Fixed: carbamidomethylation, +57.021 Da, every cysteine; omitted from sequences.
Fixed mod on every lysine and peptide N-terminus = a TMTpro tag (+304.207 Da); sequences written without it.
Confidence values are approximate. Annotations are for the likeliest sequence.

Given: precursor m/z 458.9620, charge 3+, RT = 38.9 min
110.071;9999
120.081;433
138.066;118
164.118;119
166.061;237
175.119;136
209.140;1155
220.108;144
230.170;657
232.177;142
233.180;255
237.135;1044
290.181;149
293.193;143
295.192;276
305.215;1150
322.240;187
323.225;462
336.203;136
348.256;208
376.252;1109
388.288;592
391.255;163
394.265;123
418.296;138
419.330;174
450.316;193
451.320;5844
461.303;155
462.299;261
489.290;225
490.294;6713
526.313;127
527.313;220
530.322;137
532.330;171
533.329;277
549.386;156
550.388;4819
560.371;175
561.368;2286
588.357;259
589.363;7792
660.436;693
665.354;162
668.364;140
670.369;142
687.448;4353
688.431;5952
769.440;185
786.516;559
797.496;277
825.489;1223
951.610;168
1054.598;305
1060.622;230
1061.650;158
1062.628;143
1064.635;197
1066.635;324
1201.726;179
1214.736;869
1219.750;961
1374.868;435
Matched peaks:
451.320	y1
550.388	y2
687.448	y3
786.516	y4
376.252	b1
490.294	b2
589.363	b3
688.431	b4
825.489	b5
348.256	a1
462.299	a2
561.368	a3
660.436	a4
797.496	a5
1374.868	prec
209.140	int(VH-CO)
237.135	int(VH)
336.203	int(VVH)
110.071	immonium H
305.215	tag ion
Possible sequences:
  ANVVHVK [0.99]
Molecular formula: C50[13C]14H109N13[15N]4O15
Calculated mass: 1373.8640 Da
Precursor error: +0.1 ppm
Bonds covered: 6 of 6
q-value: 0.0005
Source protein: Isocitrate dehydrogenase [NAD] subunit beta, mitochondrial (Idh3B, Q68FX0)
Protein's organism: Rattus norvegicus
Precursor neutral mass: 1373.864 Da

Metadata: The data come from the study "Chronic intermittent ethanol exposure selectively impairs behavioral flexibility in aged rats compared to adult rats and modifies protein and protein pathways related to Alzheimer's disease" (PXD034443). Biological source: Rattus norvegicus. Sample conditions: material: hippocampus; time: young adult (8 weeks old at start); tmt mix: ethanol gavage and water gavage rats; fraction: 10. Digested with trypsin. Run on Q Exactive HF.